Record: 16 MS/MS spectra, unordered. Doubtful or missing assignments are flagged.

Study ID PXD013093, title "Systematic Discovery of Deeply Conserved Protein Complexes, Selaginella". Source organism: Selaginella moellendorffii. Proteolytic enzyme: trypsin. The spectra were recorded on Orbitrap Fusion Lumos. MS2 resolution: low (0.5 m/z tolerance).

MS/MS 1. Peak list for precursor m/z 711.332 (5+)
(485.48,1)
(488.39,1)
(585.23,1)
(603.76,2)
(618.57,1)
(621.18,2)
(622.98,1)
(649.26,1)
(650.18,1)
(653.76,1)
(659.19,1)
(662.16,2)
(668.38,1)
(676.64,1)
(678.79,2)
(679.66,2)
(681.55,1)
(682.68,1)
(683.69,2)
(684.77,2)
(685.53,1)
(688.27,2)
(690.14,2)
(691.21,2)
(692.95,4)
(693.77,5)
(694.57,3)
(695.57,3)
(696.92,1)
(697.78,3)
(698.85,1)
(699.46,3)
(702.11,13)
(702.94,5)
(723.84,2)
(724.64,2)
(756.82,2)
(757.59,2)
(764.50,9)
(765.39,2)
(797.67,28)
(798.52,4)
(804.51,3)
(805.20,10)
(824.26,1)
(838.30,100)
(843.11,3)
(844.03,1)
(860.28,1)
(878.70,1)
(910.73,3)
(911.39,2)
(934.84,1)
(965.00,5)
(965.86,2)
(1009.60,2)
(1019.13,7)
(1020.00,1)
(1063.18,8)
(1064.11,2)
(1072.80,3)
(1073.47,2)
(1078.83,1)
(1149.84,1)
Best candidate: no confident match

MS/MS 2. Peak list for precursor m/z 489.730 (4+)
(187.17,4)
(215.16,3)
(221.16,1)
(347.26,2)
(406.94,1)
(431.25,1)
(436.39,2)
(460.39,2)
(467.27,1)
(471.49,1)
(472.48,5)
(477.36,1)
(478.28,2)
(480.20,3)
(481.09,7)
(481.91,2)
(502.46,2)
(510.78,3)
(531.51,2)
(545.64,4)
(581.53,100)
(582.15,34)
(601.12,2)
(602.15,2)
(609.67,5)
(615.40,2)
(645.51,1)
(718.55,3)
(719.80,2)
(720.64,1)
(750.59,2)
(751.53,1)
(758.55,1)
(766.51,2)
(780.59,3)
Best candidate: none found

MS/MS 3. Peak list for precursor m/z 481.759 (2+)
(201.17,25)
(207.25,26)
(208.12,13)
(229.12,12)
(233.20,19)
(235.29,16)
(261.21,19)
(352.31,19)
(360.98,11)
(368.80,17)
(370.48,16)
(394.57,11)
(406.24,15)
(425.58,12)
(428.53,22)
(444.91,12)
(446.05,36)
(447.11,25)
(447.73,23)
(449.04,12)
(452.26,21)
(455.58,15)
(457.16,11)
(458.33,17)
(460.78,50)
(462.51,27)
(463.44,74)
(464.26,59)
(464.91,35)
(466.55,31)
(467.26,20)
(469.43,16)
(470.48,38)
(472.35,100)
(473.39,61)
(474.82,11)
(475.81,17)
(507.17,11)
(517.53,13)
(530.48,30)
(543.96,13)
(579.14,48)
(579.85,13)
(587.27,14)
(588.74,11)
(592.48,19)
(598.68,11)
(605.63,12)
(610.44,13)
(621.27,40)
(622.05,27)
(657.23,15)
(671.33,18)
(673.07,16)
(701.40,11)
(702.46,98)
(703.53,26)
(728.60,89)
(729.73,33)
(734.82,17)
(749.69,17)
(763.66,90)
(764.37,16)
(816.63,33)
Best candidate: unknown

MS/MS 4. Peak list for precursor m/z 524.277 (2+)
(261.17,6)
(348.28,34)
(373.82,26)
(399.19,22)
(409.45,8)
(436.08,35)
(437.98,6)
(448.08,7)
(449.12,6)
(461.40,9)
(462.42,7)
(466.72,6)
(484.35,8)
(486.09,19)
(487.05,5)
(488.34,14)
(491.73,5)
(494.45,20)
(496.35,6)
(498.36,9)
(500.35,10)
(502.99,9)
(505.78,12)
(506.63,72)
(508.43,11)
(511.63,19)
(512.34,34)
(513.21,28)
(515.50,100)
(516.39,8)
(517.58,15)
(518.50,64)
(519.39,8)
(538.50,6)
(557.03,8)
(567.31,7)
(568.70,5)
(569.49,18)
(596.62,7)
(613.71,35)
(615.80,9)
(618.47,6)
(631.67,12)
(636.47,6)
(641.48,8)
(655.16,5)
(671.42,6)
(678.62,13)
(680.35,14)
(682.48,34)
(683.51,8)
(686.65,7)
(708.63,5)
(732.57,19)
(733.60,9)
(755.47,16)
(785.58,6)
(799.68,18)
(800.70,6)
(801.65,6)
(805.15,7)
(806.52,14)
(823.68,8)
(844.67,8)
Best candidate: EWTLGLSGGK - 98%
Elemental formula: C47H74N12O15 | Calculated monoisotopic mass: 1046.5397 Da | Backbone bonds with an ion: 7 of 9
Ion assignments: y3 +GGK (261.17), y4 +S (348.28), y5 +L (461.40), y6 +G (518.50), y7 +L (631.67), y8 +T (732.57), b8 (844.67), y6-H2O (500.35), b3-H2O (399.19), b4-H2O (512.34), b5-H2O (569.49), b6-H2O (682.48), precursor-H2O²⁺ (515.50), y6 M+1 (519.39), b6-H2O M+1 (683.51), y8 M+1 (733.60)

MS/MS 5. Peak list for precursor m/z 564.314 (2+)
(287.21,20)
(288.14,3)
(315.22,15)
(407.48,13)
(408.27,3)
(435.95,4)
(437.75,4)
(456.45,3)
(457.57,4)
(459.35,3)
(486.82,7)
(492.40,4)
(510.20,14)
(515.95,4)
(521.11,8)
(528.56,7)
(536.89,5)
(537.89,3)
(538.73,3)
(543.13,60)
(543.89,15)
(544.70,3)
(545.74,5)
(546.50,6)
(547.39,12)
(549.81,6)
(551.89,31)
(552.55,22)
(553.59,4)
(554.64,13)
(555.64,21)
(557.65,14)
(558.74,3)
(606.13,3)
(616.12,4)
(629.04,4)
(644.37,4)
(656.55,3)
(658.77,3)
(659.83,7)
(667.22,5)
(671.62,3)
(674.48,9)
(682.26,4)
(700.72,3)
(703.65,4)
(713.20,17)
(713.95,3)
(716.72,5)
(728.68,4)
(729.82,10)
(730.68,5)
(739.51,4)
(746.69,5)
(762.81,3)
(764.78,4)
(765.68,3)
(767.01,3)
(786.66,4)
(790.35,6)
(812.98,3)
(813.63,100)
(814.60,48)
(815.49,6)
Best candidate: SGGIPGVNWLK - 35% or other - 65%
Ion assignments: y7 (813.63), y7²⁺ (407.48), b4 (315.22), a4 (287.21), precursor-H2O²⁺ (555.64), y7 M+1 (814.60)

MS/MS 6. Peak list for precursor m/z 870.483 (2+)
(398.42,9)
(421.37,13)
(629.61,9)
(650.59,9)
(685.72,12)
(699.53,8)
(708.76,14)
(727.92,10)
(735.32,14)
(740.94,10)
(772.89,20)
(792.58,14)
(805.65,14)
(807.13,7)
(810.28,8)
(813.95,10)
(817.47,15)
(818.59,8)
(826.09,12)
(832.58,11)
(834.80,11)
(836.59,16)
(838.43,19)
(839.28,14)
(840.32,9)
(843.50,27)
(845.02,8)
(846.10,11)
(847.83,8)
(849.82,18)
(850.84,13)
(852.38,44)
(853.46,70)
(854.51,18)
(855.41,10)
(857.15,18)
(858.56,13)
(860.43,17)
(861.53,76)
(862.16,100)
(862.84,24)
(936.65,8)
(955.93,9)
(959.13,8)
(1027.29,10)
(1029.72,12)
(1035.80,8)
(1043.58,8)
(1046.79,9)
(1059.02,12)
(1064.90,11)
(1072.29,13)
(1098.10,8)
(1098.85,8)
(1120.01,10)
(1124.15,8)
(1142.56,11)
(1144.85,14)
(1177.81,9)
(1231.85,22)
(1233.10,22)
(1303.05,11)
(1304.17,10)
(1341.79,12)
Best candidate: QPVIASSGLDSLSQPIK - 50% or other - 50%
Ion assignments: y6 (685.72), y11 (1144.85), y12 +S (1231.85), y13 +A (1303.05), y14²⁺ +I (708.76), b9 (853.46), y14-H2O²⁺ (699.53), b4-NH3 (421.37), b9-NH3 (836.59), precursor-H2O²⁺ (861.53), b9 M+1 (854.51), y13 M+1 (1304.17)

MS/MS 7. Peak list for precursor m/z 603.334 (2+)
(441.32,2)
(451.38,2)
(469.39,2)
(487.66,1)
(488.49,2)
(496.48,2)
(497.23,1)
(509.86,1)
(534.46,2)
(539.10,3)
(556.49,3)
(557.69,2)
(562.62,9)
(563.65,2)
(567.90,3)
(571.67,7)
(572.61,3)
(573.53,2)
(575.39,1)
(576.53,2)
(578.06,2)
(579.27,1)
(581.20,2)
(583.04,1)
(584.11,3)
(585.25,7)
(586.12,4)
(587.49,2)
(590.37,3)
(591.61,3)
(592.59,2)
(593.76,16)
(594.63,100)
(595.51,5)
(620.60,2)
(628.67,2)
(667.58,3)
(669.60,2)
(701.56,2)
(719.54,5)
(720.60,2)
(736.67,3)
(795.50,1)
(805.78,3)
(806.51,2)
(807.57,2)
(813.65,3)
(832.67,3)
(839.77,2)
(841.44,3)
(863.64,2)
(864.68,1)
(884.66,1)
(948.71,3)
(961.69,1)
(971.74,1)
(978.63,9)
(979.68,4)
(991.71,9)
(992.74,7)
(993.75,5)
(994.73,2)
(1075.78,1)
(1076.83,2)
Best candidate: EPFIVTM(+15.99)KPK - 40% or other - 60%
Ion assignments: y6 (719.54), y7 +I (832.67), y9²⁺ +PF (539.10), y6-H2O (701.56), precursor-H2O²⁺ (594.63), y6 M+1 (720.60)

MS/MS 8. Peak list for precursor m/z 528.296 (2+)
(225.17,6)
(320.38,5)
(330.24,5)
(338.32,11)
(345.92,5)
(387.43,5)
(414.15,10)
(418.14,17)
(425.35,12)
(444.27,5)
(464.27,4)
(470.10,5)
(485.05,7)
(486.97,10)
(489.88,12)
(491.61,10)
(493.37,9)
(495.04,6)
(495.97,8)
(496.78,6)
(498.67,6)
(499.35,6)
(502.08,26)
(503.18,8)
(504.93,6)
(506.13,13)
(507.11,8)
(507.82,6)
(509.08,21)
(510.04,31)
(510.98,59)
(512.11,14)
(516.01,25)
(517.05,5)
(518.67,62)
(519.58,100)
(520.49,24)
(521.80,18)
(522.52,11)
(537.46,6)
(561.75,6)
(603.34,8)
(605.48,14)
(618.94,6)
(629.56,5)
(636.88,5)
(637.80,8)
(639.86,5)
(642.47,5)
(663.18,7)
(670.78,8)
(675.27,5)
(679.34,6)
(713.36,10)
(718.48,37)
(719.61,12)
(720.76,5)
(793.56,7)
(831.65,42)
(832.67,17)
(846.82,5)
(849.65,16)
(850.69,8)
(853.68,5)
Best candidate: SHLLNGSLSK - 65% or other - 35%
Ion assignments: y6 (605.48), y7 +L (718.48), y8 +L (831.65), y9²⁺ +H (485.05), b2 +SH (225.17), b3 +L (338.32), y3-NH3 (330.24), b3-H2O (320.38), a5 (537.46), precursor-H2O²⁺ (519.58), y7 M+1 (719.61), y8 M+1 (832.67)

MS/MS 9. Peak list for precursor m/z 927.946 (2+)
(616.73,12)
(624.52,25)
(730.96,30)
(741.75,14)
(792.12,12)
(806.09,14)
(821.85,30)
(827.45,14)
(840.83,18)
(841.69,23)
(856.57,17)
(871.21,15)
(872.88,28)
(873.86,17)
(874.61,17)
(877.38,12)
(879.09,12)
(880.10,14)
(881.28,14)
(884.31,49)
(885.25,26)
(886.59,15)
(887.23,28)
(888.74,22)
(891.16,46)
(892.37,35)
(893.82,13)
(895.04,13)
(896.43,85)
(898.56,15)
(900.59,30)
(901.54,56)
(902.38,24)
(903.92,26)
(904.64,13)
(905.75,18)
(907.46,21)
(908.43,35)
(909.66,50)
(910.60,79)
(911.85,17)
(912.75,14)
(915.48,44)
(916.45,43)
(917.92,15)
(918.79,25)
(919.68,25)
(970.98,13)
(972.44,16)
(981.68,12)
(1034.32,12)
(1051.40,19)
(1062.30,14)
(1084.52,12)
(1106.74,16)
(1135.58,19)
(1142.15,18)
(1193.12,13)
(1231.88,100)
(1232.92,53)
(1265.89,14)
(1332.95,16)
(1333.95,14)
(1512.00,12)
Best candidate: none found

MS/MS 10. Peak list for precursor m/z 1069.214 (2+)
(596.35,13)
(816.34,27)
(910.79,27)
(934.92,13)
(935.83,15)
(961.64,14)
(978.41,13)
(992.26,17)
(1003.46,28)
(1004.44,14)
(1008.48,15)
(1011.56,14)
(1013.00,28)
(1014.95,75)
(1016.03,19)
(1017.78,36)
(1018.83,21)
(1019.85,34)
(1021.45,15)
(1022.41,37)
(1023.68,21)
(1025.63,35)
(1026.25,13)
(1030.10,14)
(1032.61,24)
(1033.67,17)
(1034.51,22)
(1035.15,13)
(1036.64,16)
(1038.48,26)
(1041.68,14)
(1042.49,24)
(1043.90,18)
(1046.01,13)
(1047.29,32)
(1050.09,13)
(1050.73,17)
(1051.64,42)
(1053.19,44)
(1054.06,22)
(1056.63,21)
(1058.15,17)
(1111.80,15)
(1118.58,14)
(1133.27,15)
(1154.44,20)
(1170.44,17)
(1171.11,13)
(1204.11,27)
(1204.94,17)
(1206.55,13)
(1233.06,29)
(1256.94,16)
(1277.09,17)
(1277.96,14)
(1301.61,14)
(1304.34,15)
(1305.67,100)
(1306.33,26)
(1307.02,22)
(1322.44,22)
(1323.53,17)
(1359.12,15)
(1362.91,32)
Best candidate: none found

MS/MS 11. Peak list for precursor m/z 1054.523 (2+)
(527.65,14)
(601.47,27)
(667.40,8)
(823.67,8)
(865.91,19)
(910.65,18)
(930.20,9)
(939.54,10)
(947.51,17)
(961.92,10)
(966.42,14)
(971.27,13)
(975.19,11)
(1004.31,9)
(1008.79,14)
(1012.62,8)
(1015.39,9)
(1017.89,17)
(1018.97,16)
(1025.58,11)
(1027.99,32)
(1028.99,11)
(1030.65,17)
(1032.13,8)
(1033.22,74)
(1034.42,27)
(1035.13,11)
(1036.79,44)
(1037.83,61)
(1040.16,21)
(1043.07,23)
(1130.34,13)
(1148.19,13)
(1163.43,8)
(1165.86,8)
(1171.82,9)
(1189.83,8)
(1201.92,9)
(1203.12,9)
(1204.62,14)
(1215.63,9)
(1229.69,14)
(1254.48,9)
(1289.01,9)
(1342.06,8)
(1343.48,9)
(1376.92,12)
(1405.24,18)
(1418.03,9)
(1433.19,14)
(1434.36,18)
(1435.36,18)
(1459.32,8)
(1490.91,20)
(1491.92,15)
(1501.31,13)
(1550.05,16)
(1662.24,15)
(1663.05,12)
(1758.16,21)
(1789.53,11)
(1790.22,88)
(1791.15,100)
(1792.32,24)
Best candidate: no reliable match

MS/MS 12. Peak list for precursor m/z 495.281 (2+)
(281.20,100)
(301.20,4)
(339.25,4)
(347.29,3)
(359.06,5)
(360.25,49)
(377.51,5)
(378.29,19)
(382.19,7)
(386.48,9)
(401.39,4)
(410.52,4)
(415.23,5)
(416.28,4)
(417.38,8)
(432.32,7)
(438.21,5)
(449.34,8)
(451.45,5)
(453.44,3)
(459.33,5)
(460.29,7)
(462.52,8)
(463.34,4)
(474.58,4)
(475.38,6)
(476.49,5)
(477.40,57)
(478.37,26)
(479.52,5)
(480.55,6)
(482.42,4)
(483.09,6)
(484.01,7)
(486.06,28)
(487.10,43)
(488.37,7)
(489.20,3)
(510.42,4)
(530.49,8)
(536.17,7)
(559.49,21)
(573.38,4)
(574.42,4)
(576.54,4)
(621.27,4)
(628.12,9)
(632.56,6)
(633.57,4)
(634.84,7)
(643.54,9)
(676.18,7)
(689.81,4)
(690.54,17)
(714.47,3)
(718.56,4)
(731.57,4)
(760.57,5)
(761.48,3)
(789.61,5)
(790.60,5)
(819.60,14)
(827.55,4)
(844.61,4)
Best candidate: unidentified

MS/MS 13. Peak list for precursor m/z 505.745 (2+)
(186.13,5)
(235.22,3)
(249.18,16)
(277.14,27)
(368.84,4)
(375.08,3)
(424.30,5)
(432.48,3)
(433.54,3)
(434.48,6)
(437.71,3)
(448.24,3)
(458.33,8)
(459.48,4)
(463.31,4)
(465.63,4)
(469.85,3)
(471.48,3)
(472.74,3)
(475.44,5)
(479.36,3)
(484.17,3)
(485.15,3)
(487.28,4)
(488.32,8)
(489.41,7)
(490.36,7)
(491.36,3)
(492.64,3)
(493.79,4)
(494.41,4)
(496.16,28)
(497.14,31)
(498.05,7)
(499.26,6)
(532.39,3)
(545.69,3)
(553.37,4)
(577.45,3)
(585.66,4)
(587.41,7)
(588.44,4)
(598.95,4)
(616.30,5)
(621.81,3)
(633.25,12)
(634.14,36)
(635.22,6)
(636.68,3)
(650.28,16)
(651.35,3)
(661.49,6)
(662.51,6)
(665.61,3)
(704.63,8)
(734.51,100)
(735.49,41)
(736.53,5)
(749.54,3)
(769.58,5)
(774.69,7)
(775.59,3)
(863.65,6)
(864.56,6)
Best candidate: unidentified

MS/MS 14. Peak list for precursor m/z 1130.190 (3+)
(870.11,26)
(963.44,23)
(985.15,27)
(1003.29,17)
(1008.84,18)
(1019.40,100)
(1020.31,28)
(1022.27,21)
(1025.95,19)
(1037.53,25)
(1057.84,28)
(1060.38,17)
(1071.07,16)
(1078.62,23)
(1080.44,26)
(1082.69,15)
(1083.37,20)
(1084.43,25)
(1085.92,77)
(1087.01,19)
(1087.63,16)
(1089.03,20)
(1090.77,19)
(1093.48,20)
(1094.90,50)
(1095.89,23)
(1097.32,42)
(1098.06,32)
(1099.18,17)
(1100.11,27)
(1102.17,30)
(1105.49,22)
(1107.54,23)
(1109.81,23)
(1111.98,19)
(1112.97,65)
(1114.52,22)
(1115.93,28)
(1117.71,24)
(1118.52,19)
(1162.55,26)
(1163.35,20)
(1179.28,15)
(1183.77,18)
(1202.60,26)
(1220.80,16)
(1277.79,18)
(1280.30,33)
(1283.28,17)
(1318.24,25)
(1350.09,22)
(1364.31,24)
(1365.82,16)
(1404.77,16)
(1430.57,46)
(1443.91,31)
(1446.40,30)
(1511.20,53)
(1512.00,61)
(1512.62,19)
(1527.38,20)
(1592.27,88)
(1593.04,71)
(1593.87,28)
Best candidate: none found

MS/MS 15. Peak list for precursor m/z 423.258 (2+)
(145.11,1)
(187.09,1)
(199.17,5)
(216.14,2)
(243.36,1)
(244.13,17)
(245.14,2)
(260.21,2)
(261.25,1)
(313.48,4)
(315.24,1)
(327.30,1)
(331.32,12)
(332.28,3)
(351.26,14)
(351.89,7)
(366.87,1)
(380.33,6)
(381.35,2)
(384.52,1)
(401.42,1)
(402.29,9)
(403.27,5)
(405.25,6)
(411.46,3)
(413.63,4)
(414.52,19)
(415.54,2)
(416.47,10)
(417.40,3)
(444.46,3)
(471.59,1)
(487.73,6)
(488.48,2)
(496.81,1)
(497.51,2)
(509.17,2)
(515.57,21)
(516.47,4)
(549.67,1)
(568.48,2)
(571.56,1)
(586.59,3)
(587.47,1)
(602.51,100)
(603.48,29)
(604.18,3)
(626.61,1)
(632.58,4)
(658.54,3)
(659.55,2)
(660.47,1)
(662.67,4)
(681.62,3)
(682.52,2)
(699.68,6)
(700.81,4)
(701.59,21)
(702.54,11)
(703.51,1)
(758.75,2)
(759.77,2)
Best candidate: KSDALALK - 60% or other - 40%
Ion assignments: y4 (444.46), b4 (402.29), b6 +LA (586.59), b2-NH3 (199.17), b6-H2O (568.48), b7-H2O (681.62), b3 or y3 (331.32), y5 or b5 (515.57), precursor-H2O²⁺ (414.52), b6 M+1 (587.47)

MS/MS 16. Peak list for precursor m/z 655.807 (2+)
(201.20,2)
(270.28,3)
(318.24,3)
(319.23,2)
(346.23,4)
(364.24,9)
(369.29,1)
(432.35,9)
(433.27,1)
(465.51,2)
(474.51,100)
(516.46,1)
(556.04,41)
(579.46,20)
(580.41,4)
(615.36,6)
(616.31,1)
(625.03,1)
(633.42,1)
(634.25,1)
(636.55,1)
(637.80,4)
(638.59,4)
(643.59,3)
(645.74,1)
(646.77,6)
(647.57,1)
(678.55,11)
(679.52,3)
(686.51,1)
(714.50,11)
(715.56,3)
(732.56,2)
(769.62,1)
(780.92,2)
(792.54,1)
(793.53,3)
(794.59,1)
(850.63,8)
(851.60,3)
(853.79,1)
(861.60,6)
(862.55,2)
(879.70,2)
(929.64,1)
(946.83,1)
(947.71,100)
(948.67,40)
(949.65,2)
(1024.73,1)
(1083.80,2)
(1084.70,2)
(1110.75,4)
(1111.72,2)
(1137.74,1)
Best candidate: no reliable match